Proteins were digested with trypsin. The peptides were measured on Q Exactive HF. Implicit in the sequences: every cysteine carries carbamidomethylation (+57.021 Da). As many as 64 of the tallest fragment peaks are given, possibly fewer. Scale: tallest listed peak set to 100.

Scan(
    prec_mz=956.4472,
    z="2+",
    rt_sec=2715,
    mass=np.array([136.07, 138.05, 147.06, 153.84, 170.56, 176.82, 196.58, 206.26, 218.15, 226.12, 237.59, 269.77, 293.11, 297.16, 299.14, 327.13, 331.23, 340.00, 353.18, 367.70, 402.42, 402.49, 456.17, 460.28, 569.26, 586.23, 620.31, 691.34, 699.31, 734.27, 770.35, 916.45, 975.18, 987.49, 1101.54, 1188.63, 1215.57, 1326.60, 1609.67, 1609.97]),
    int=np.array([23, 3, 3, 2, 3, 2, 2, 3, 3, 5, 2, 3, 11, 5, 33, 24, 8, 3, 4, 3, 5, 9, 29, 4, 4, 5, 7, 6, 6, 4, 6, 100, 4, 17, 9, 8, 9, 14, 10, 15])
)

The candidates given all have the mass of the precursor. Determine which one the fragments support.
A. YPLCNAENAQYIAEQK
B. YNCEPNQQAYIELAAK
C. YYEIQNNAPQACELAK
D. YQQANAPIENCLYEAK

Best fit: C

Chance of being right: 0.99
Annotated peaks: y2 = 218.15 | y3 = 331.23 | y4 = 460.28 | y5 = 620.31 | y6 = 691.34 | y8 = 916.45 | y9 = 987.49 | y10 = 1101.54 | y11 = 1215.57 | b2 = 327.13 | b3 = 456.17 | b4 = 569.26 | y12-NH3 = 1326.60 | a2 = 299.14 | internal PQ = 226.12 | internal YE = 293.11 | internal APQ = 297.16 | internal PQACE = 586.23 | internal PQACEL = 699.31 | imm. Y = 136.07